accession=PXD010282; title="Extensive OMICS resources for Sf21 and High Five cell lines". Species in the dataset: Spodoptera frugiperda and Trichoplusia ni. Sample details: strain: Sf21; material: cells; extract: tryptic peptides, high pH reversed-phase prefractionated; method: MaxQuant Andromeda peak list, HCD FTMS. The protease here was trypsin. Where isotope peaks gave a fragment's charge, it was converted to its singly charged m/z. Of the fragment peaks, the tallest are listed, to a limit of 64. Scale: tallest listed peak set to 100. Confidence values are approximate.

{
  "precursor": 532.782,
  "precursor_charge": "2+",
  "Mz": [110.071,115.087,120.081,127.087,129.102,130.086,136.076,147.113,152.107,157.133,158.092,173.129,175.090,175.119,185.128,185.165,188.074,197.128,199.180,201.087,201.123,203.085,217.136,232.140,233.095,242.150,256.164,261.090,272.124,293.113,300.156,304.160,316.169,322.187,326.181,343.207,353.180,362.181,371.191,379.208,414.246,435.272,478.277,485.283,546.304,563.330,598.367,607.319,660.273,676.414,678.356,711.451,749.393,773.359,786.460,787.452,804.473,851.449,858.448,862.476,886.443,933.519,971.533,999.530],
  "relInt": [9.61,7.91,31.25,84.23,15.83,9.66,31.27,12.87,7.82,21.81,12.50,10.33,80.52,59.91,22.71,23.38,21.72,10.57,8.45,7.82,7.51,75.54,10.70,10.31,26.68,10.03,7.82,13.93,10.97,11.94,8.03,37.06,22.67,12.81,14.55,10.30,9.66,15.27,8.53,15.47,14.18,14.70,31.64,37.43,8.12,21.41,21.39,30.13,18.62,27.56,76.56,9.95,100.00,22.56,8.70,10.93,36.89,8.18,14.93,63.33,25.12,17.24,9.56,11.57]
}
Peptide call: AMLAAEVFGR (prob. 99%)
Chemical formula: C47H77N13O13S; Explained intensity: 51%; Source protein: G protein-coupled receptor kinase (LOC118270229, A0A9R0DUP7); Residues whose order the peaks leave open: A1-M2
Peak labels: 120.081 = immonium F; 157.133 = LA-CO internal; 158.092 = y1-NH3; 175.090 = a2; 175.119 = y1; 185.128 = LA internal; 201.087 = AE internal; 203.085 = b2; 232.140 = y2; 256.164 = LAA internal; 272.124 = AAE internal; 300.156 = AEV internal; 304.160 = y5++; 316.169 = b3; 362.181 = y3-NH3; 371.191 = AAEV internal; 379.208 = y3; 478.277 = y4; 607.319 = y5; 678.356 = y6; 749.393 = y7; 862.476 = y8